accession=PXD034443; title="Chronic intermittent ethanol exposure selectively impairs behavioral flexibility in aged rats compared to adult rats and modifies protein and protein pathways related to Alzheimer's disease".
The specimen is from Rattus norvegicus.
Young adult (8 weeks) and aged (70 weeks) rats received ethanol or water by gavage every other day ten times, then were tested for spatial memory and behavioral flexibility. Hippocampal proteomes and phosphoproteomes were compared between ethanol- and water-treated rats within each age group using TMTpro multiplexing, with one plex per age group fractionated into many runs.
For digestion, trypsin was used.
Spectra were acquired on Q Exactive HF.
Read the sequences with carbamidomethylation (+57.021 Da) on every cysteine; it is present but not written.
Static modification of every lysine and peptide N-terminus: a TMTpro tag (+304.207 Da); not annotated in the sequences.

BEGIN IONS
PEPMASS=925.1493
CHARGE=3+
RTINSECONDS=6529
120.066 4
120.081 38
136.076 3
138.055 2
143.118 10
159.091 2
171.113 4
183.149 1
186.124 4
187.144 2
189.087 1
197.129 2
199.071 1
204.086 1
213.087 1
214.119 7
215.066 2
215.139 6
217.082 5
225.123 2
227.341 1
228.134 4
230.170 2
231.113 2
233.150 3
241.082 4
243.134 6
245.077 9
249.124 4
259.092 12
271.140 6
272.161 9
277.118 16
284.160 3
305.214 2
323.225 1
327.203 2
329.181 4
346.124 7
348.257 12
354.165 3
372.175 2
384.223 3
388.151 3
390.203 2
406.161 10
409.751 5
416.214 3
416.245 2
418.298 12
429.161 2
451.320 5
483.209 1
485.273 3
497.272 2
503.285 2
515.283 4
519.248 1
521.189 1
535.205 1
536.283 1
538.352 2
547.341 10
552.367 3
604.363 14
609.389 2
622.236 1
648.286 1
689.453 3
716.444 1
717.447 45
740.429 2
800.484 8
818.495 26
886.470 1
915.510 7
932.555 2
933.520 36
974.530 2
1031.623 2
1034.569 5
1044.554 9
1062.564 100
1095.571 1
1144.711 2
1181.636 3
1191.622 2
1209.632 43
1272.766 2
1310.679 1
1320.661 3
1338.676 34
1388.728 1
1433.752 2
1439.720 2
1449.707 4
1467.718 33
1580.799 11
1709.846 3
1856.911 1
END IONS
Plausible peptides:
1) IEGLTDEFEELEFLSTINVGLT, probability 99%
Elemental formula: C119[13C]7H198N24[15N]2O43
Precursor error: -0.8 ppm
Bonds covered: 16 of 21
Source protein: Acidic leucine-rich nuclear phosphoprotein 32 family member A (Anp32a, P49911)
Protein positions: 34-55
Precursor neutral mass: 2772.426 Da
Explained peaks: {"120.066": "y1", "120.081": "F immonium", "143.118": "int GL-CO", "171.113": "int GL", "186.124": "int NV-CO", "189.087": "int ST", "199.071": "int TD-H2O", "214.119": "int NV", "215.139": "y2-H2O", "217.082": "int TD", "225.123": "int EL-H2O", "228.134": "int IN", "233.150": "y2", "241.082": "int EE-H2O", "243.134": "int EL", "245.077": "int DE", "249.124": "int EF-CO", "259.092": "int EE", "271.140": "int NVG", "272.161": "y3-H2O", "277.118": "int EF", "305.214": "cleaved tag", "327.203": "int INV", "329.181": "int TIN", "346.124": "int TDE", "354.165": "int EEL-H2O", "372.175": "int EEL", "384.223": "int INVG", "388.151": "int EFE-H2O", "390.203": "int LEF", "406.161": "int EFE", "416.214": "int STIN", "418.298": "b1", "485.273": "y5-H2O", "503.285": "y5", "519.248": "int FEEL", "521.189": "int DEFE", "535.205": "int EFEE", "547.341": "b2", "604.363": "b3", "689.453": "a4", "717.447": "b4", "800.484": "b5-H2O", "818.495": "b5", "915.510": "b6-H2O", "933.520": "b6", "1034.569": "a7", "1044.554": "b7-H2O", "1062.564": "b7", "1181.636": "a8", "1191.622": "b8-H2O", "1209.632": "b8", "1310.679": "a9", "1320.661": "b9-H2O", "1338.676": "b9", "1439.720": "a10", "1449.707": "b10-H2O", "1467.718": "b10", "1580.799": "b11", "1709.846": "b12", "1856.911": "b13"}